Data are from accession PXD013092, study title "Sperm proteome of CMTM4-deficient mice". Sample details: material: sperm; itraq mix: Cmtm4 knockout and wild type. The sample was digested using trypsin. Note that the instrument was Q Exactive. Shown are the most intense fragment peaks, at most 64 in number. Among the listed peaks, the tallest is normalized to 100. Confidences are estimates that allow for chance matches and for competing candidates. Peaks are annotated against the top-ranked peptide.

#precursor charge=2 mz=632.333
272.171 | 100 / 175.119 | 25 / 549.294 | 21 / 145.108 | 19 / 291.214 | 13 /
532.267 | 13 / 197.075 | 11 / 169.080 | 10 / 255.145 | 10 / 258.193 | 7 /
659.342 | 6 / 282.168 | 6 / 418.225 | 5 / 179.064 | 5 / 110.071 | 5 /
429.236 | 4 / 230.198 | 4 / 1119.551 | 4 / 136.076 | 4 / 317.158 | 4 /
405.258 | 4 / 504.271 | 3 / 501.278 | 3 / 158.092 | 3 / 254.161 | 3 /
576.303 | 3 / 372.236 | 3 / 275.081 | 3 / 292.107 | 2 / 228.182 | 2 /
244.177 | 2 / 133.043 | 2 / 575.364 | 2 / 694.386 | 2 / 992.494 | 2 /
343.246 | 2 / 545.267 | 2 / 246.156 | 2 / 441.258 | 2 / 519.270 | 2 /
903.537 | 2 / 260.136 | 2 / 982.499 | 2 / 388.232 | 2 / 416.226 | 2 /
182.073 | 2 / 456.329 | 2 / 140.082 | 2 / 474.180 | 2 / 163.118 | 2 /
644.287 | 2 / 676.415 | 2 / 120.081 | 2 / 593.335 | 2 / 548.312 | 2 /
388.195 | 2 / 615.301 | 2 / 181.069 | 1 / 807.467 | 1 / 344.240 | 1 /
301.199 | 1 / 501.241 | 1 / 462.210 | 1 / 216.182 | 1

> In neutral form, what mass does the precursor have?
The value is 1262.651 Da, the product of (m/z − 1.00728) and 2.

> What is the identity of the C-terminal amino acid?
Arginine (R)

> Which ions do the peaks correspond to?
* 175.119 = y1 +R
* 272.171 = y2 +P
* 982.499 = y8
* 282.168 = b1 +[iTRAQ4plex]-H
* 429.236 = b2 +F
* 576.303 = b3 +F
* 992.494 = b7
* 158.092 = y1-NH3
* 254.161 = y2-H2O
* 255.145 = y2-NH3
* 659.342 = b4-H2O
* 548.312 = a3
* 110.071 = imm. H
* 120.081 = imm. F
* 145.108 = intact tag

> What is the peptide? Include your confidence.
1. [iTRAQ4plex]-HFFTVTDPR (confidence 99%)

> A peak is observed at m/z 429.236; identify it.
That's b2 at m/z 429.236, in other words the first 2 residues (HF), charge 1+.

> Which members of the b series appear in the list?
b1, b2, b3 and b7.